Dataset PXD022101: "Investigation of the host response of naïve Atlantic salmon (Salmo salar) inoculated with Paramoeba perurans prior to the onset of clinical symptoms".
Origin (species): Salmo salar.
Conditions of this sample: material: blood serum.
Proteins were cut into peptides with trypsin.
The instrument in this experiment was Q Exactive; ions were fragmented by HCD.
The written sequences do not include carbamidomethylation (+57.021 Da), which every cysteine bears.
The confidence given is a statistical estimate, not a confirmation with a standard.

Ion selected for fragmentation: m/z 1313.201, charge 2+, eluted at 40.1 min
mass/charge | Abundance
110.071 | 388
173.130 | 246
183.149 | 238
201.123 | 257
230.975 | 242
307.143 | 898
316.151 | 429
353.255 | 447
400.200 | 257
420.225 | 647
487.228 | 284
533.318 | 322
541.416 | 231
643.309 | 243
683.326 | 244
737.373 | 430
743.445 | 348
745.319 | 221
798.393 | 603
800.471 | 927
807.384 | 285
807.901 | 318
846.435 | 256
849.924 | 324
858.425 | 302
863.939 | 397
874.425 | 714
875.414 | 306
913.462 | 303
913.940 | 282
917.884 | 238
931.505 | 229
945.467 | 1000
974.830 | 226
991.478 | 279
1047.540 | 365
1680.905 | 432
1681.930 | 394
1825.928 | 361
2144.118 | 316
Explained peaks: 307.14 -> y2+ +CK, 420.23 -> y3+ +I, 533.32 -> y4+ +I, 743.45 -> y6+ +PL, 800.47 -> y7+ +G, 1680.91 -> y16+, 400.20 -> b3+ +VYH, 487.23 -> b4+ +S, 737.37 -> b6+ +HL, 874.43 -> b7+ +H, 945.47 -> b8+ +A, 807.38 -> b15++, 863.94 -> b16++ +L, 1825.93 -> b17+ +V, 913.46 -> b17++, 798.39 -> b15-H2O++, 846.44 -> a7+, 110.07 -> imm H
Putative peptide: VYHSHLHAPQDIASGLVGPLIICK, probability 99%
Mods: only the fixed ones
Elemental formula: C119H189N33O32S
Monoisotopic mass: 2624.3897 Da
Explained intensity: 58%
Cleavages seen: 12 of 23
Species: Salmo salar
Precursor neutral mass: 2624.387 Da